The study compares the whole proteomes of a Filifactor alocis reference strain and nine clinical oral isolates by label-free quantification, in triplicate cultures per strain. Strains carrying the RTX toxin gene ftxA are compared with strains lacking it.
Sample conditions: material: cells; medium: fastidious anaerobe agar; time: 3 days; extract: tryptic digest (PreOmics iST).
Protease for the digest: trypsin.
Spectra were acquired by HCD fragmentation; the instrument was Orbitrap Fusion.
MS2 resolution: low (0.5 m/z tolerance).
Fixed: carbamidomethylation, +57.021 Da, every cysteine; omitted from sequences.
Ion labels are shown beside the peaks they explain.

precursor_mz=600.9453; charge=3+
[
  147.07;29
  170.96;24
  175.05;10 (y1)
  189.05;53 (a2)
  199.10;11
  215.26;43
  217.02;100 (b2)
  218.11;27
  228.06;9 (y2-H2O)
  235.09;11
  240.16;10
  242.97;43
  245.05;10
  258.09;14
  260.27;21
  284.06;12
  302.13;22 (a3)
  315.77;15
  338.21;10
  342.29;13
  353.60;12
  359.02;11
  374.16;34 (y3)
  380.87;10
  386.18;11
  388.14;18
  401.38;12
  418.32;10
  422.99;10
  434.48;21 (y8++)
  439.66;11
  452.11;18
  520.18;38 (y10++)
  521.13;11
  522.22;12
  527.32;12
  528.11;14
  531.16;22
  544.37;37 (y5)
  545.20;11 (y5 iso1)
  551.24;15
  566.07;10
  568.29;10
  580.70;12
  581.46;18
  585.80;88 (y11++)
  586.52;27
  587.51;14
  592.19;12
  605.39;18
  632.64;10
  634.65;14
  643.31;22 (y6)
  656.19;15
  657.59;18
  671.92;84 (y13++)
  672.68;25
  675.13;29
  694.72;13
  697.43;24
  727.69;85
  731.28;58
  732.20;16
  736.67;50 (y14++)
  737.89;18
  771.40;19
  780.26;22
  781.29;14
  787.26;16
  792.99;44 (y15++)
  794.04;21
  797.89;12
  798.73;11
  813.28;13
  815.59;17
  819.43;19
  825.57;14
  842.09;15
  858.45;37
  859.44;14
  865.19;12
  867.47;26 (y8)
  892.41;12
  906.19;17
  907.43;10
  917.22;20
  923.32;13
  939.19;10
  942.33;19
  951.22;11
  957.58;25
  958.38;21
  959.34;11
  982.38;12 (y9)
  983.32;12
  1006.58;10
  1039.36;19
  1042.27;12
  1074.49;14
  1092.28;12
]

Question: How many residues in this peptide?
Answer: Peptide length = 17 residues.

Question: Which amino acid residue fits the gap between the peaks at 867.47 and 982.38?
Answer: Here the gap is 114.91, a match for aspartate (D) with its residue mass of 115.03.

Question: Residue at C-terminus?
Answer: Residue: arginine (R).

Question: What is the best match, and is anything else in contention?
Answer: SEIEGDMGDSHVGLQAR (0.99)

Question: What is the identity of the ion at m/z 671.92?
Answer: m/z 671.92 = y13++; the last 13 residues (GDMGDSHVGLQAR), charge 2+.

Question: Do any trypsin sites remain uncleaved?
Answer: The peptide contains none.